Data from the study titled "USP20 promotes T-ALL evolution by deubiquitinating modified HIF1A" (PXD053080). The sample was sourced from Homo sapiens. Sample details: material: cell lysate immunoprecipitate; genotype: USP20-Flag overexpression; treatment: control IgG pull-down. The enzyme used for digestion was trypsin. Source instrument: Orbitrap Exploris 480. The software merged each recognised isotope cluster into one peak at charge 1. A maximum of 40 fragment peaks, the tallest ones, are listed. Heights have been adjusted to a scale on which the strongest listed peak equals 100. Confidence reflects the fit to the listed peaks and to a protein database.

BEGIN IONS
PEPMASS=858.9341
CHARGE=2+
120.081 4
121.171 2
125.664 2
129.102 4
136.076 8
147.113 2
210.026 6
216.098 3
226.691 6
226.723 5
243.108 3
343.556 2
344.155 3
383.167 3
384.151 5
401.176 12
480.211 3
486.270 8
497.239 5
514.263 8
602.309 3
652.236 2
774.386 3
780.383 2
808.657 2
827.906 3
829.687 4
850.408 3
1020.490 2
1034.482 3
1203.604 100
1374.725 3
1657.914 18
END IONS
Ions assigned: 147.113 is y1+, 1203.604 is y12+, 602.309 is y12++, 216.098 is b2+, 344.155 is b3+, 401.176 is b4+, 514.263 is b5+, 129.102 is y1-H2O+, 383.167 is b4-H2O+, 384.151 is b4-NH3+, 497.239 is b5-NH3+, 1020.490 is b10-H2O+, 486.270 is a5+, 850.408 is precursor-NH3++, 243.108 is internal-NQ
Call: TNQGIPELNASSVGMAK, probability 90%
Modified residues: none | Chemical formula: C71H121N21O26S | Error: +1.4 ppm | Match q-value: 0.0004 | From protein: Phosphorylase b kinase regulatory subunit alpha, liver isoform (PHKA2, P46019) | Protein positions: 190-206 | Species: Homo sapiens | Precursor neutral mass: 1715.854 Da